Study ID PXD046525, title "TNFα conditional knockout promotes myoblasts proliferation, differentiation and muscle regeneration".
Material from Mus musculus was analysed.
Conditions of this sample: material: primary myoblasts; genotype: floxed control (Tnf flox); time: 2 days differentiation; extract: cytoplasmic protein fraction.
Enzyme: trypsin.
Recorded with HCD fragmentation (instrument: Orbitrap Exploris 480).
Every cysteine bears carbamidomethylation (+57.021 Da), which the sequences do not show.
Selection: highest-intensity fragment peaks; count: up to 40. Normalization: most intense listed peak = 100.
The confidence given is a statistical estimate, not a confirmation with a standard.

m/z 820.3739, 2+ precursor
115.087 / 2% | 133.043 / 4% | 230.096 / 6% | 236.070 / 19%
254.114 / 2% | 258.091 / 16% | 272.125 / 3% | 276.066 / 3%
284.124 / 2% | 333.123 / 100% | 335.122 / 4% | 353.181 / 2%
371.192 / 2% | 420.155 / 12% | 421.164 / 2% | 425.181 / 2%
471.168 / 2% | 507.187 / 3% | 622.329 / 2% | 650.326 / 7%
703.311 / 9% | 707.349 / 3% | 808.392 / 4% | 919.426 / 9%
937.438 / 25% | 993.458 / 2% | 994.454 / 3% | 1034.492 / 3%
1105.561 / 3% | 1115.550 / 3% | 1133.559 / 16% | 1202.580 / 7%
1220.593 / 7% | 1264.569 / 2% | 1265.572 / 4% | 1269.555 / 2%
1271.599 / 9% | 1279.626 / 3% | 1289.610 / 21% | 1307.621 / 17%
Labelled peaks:
- y2+, 236.070
- y3+, 333.123
- y4+, 420.155
- y5+, 507.187
- y7+, 703.311
- y13+, 1269.555
- b3+, 272.125
- b4+, 371.192
- b7+, 650.326
- b8+, 707.349
- b9+, 808.392
- b10+, 937.438
- b11+, 1034.492
- b12+, 1133.559
- b13+, 1220.593
- b14+, 1307.621
- b3-H2O+, 254.114
- b4-H2O+, 353.181
- b10-H2O+, 919.426
- b12-H2O+, 1115.550
- b13-H2O+, 1202.580
- b14-H2O+, 1289.610
- a7+, 622.329
- a12+, 1105.561
- a14+, 1279.626
- internal-PC-CO, 230.096
- internal-PC, 258.091
- internal-HGTE, 425.181
- C(cam) immonium, 133.043
Sequences that fit:
#1 EAAVAAHGTEPVSSPCG (confidence 99%)
Chemical formula: C67H106N20O26S
Explained intensity: 90%
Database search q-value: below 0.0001
From protein: Chloride channel CLIC-like protein 1 (Clcc1, Q99LI2)
Taxon: Mus musculus
Observed mass: 1638.733 Da
Residues whose order the peaks leave open: E1-A3, A5-H7, C16-G17